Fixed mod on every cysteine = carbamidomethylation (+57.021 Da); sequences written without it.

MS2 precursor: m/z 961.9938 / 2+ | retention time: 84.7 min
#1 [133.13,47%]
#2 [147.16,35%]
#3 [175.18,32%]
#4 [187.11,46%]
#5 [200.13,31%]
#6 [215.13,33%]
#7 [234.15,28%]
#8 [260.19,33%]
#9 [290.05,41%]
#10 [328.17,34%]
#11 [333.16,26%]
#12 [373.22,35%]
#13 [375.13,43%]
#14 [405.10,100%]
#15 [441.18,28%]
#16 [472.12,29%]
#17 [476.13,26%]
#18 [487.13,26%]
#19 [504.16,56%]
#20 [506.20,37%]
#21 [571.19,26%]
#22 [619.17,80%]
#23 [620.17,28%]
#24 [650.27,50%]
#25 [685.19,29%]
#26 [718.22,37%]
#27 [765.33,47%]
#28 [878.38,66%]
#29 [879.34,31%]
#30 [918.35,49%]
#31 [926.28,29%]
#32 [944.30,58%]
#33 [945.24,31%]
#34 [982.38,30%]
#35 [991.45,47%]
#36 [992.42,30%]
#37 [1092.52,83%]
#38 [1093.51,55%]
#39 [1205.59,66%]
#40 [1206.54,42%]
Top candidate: DVCEDVLTLLDNYLIK, probability 0.99
Calculated monoisotopic mass: 1921.9707 Da
Error: +1.2 ppm
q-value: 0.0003
Organism: Exaiptasia diaphana
Observed mass: 1921.973 Da
Order not fixed by the main ion series: D1-V2, N12-Y13
Peak identities: [(147.16, "y1"), (187.11, "a2"), (215.13, "b2"), (260.19, "y2"), (373.22, "y3"), (375.13, "b3"), (476.13, "a4"), (487.13, "b4-17 or y8-18^2"), (504.16, "b4"), (619.17, "b5"), (620.17, "b5 isotope"), (650.27, "y5"), (718.22, "b6"), (765.33, "y6"), (878.38, "y7"), (879.34, "y7 isotope"), (991.45, "y8"), (992.42, "y8 isotope"), (1092.52, "y9"), (1093.51, "y9 isotope"), (1205.59, "y10"), (1206.54, "y10 isotope")]

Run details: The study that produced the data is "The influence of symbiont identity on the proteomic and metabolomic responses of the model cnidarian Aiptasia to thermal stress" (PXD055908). The sample derives from Exaiptasia diaphana. Sample details: material: host tissue fraction (symbionts removed). The digestion used trypsin. Acquisition details: instrument Orbitrap Fusion Lumos, fragmentation HCD. Fragment tolerance: 0.5 m/z.